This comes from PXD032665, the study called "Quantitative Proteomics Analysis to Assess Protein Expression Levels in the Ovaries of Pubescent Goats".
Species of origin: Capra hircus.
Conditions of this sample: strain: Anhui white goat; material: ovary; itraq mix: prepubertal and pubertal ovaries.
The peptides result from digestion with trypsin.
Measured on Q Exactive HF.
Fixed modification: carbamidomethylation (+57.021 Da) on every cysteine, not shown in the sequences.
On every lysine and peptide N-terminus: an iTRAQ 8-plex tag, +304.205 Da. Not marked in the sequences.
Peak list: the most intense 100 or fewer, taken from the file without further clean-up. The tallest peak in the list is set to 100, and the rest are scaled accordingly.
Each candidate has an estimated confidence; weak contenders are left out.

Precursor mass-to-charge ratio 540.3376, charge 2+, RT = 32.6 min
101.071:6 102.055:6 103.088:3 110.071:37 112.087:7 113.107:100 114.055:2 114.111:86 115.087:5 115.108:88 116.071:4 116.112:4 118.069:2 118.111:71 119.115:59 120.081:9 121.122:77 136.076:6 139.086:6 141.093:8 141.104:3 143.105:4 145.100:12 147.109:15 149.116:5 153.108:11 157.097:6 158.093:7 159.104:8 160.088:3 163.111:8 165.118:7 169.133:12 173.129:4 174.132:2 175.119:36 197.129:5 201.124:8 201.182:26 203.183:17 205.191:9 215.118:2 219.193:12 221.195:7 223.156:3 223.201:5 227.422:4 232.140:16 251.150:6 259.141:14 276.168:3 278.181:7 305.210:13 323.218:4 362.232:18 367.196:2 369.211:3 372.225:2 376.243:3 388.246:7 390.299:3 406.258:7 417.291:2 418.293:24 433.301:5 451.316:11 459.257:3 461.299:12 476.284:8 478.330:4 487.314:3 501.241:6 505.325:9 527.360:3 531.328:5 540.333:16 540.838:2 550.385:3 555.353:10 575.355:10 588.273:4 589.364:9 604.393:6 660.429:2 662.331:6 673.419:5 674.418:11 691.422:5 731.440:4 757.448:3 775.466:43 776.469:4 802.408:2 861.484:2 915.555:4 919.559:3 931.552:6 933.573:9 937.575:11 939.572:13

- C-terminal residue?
  Arginine, symbol R.

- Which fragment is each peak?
  112.087 [imm(R-NH3)] | 113.107 [reporter] | 114.111 [reporter] | 115.108 [reporter] | 116.112 [reporter] | 118.111 [reporter] | 119.115 [reporter] | 121.122 [reporter] | 158.093 [y1-NH3] | 175.119 [y1] | 259.141 [y2-NH3] | 276.168 [y2] | 305.210 [whole tag] | 372.225 [y3-NH3] | 406.258 [b1] | 459.257 [y4-NH3] | 476.284 [y4] | 487.314 [b2-H2O] | 505.325 [b2] | 531.328 [parent-H2O++] | 575.355 [y5] | 604.393 [b3] | 673.419 [b4-H2O] | 674.418 [y6] | 691.422 [b4]

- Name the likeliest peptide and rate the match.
  TVVSLTR
Estimated probability: 95%
Likely also present: GVQVETISPGDGR (3+), giving 232.140 [y2] | 461.299 [b2] | 501.241 [y5] | 588.273 [y6] | 589.364 [b3] | 802.408 [y8]